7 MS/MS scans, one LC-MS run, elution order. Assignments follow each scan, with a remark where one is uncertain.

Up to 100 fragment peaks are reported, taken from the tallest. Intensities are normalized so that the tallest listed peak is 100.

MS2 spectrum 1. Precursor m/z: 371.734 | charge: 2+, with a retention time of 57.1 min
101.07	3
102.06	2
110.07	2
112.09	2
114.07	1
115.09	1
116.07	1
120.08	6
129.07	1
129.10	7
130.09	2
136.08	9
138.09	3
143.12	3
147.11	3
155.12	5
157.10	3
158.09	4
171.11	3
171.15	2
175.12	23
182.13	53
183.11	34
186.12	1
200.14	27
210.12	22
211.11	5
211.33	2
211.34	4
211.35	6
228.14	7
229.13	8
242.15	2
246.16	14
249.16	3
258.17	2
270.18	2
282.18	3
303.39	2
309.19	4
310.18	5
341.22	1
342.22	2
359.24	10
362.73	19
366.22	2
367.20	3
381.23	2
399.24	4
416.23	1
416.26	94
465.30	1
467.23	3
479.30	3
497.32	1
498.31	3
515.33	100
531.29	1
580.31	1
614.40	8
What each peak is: 175.12: y1 | 246.16: y2 | 359.24: y3 | 416.26: y4 | 515.33: y5 | 258.17: y5++ | 614.40: y6 | 228.14: b2 | 158.09: y1-NH3 | 229.13: y2-NH3 | 342.22: y3-NH3 | 399.24: y4-NH3 | 498.31: y5-NH3 | 210.12: b2-H2O | 211.11: b2-NH3 | 309.19: b3-H2O | 310.18: b3-NH3 | 366.22: b4-H2O | 367.20: b4-NH3 | 479.30: b5-H2O | 101.07: a1 | 200.14: a2 | 362.73: p-H2O++ | 129.10: VG-CO internal | 143.12: GL-CO internal | 157.10: VG internal | 171.11: GL internal | 242.15: GLA internal | 270.18: VGL internal | 341.22: VGLA internal | 112.09: immonium R-NH3
Best hit: QVVGLAR, probability 0.99
Theoretical neutral mass: 741.4497 Da

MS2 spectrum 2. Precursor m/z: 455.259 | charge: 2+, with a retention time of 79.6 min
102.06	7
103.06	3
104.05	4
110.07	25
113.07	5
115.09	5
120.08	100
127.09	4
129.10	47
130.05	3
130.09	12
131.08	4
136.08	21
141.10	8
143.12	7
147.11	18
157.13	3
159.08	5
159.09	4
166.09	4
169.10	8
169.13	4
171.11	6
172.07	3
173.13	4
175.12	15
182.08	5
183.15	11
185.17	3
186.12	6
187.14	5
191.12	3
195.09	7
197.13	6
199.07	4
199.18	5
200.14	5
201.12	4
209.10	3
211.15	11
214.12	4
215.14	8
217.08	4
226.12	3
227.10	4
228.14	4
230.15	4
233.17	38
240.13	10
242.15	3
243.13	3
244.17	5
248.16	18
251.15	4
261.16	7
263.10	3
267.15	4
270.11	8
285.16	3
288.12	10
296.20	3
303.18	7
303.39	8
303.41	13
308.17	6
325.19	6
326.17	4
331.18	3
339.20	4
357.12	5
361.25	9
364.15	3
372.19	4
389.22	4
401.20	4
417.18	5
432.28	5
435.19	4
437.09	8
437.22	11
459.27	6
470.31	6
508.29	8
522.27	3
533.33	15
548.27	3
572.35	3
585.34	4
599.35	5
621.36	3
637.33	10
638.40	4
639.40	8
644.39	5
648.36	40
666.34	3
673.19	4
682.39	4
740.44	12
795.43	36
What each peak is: 147.11: y1 | 248.16: y2 | 361.25: y3 | 432.28: y4 | 533.33: y5 | 648.36: y6 | 795.43: y7 | 261.16: b2 | 548.27: b5 | 129.10: y1-H2O | 130.09: y1-NH3 | 230.15: y2-H2O | 389.22: y7-H2O++ | 233.17: a2 | 270.11: DTA-H2O internal | 288.12: DTA internal | 364.15: FDT internal | 401.20: DTAL internal | 435.19: FDTA internal | 120.08: immonium F
Best hit: IFDTALTK via the M+1 peak, probability 0.90
Theoretical neutral mass: 907.5015 Da

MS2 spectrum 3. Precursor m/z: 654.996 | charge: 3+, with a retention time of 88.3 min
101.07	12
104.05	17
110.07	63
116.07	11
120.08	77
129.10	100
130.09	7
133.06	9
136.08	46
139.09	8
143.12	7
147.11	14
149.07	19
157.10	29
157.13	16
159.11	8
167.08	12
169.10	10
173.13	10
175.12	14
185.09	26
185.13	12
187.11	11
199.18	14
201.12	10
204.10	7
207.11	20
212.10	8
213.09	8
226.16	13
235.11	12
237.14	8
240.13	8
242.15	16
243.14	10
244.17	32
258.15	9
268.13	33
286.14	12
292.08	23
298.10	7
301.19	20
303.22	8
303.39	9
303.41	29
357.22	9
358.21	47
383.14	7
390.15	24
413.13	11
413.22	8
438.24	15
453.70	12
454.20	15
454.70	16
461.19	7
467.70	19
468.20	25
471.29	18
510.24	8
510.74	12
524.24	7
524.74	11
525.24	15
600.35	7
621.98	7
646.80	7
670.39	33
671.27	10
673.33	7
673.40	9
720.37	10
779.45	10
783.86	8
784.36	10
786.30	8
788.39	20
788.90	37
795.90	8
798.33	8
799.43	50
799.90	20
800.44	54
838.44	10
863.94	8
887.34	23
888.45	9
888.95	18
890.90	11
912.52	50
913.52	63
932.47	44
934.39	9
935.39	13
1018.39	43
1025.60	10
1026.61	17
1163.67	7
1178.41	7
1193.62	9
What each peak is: 147.11: y1 | 303.22: y2 | 779.45: y6 | 1193.62: y10 | 795.90: y13++ | 888.45: y15++ | 187.11: b2 | 258.15: b3 | 129.10: y1-H2O | 130.09: y1-NH3 | 169.10: b2-H2O | 240.13: b3-H2O | 159.11: a2 | 110.07: immonium H | 120.08: immonium F | 136.08: immonium Y | 888.95: y15++ M+1
Best hit: VSANPYHDEGLTFIDRK via the M+1 peak, probability 0.45 or VSAN(deam)PYHDEGLTFIDRK, probability 0.15 or another sequence or form, probability 0.40
The 1 Da shift has two readings: isotope or deamidation.

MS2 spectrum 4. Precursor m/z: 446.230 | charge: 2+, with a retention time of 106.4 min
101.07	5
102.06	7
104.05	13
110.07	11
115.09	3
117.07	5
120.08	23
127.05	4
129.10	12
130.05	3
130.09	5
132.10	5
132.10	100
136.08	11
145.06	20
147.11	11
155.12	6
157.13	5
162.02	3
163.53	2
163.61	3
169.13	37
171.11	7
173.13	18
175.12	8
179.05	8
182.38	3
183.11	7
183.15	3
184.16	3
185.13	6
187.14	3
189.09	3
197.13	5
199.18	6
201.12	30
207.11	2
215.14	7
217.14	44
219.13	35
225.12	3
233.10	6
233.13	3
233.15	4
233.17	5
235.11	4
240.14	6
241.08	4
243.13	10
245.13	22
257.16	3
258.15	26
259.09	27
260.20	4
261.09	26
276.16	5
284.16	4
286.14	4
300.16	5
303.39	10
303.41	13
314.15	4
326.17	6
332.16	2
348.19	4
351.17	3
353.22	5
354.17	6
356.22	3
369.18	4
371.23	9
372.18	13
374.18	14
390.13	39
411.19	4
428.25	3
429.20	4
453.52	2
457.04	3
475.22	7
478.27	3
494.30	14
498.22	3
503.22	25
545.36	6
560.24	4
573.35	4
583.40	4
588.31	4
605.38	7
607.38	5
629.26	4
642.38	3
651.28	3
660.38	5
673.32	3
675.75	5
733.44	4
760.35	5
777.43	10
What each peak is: 132.10: y1 | 219.13: y2 | 276.16: y3 | 245.13: b2 | 374.18: b3 | 503.22: b4 | 673.32: b6 | 760.35: b7 | 201.12: y2-H2O | 258.15: y3-H2O | 371.23: y4-H2O | 217.14: a2 | 475.22: a4 | 300.16: EIG internal | 354.17: EEI-H2O internal | 372.18: EEI internal | 390.13: MEE internal | 429.20: EEIG internal | 102.06: immonium E | 104.05: immonium M
Best hit: IMEEIGSL, probability 0.98
Theoretical neutral mass: 890.4419 Da

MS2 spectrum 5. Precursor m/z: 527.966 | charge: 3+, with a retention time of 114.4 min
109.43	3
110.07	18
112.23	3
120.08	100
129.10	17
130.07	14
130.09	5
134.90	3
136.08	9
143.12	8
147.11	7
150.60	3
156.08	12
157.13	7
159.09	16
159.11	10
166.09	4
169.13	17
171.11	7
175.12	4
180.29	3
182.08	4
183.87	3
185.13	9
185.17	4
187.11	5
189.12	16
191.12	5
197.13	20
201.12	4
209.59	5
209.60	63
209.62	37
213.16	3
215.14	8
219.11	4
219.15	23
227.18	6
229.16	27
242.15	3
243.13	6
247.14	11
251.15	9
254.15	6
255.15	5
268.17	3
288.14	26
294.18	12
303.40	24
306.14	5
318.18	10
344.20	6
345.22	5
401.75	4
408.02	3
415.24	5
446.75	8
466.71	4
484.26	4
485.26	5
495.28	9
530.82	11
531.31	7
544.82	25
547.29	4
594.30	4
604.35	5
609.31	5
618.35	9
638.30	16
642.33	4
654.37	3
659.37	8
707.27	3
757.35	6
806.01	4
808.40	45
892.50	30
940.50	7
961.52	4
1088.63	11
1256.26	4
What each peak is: 189.12: y2 | 485.26: y15+++ | 344.20: b4 | 609.31: b6 | 892.50: b9 | 446.75: b9++ | 495.28: b10++ | 1088.63: b11 | 544.82: b11++ | 618.35: b12++ | 171.11: y2-H2O | 268.17: GLP internal | 288.14: FAS-H2O internal | 306.14: FAS internal | 318.18: VFA internal | 415.24: PVFA internal | 110.07: immonium H | 120.08: immonium F
Best hit: KGGTQHLGLPVFASVA, probability 0.85 or another sequence or form, probability 0.15
Theoretical neutral mass: 1580.8675 Da

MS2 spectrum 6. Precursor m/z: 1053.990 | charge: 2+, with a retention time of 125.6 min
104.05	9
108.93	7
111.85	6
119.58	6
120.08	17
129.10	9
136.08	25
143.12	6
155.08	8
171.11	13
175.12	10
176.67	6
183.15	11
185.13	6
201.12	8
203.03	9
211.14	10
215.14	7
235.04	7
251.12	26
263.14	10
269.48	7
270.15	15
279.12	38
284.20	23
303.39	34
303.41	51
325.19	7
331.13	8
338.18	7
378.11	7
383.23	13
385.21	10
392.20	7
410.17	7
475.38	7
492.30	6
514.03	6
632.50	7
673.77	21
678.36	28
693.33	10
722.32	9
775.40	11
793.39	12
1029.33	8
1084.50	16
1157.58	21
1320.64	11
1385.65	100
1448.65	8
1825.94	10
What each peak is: 175.12: y1 | 492.30: y4 | 678.36: y6 | 793.39: y7 | 1084.50: y9 | 1385.65: y12 | 693.33: y12++ | 279.12: b2 | 392.20: b3 | 722.32: b6 | 251.12: a2 | 143.12: GI-CO internal | 155.08: PG internal | 171.11: GI internal | 201.12: IS internal | 331.13: SNE internal | 104.05: immonium M | 120.08: immonium F | 136.08: immonium Y
Best hit: MFISNEPGFYQDGEFGIR, probability 0.90
Theoretical neutral mass: 2105.9517 Da

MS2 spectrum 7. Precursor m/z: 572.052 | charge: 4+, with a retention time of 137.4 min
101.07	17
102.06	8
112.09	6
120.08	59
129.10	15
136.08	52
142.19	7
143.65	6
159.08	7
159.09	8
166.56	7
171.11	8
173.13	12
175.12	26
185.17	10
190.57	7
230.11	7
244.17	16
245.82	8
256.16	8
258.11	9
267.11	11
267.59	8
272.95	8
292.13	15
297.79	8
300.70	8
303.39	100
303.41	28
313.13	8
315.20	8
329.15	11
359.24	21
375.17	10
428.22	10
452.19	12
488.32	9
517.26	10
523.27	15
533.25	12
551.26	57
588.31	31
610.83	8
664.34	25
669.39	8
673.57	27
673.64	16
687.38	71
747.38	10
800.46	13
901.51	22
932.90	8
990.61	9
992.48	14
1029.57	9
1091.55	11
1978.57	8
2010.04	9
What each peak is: 175.12: y1 | 359.24: y3 | 588.31: y5 | 687.38: y6 | 800.46: y7 | 901.51: y8 | 1029.57: y9 | 267.11: b2 | 452.19: b4 | 551.26: b5 | 664.34: b6 | 992.48: b9 | 1091.55: b10 | 533.25: b5-H2O | 102.06: a1 | 523.27: a5 | 171.11: AV internal | 230.11: QT internal | 258.11: QE internal | 292.13: YQ internal | 329.15: QEA internal | 428.22: QEAV internal | 101.07: immonium Q | 112.09: immonium R-NH3 | 136.08: immonium Y
Best hit: EHANVIQEAVYQTIVNDAIR via the M+2 peak, probability 0.99
Theoretical neutral mass: 2282.1655 Da

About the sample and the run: Sample source (organism): Drosophila melanogaster. The proteins underwent trypsin digestion. Fragmented using HCD.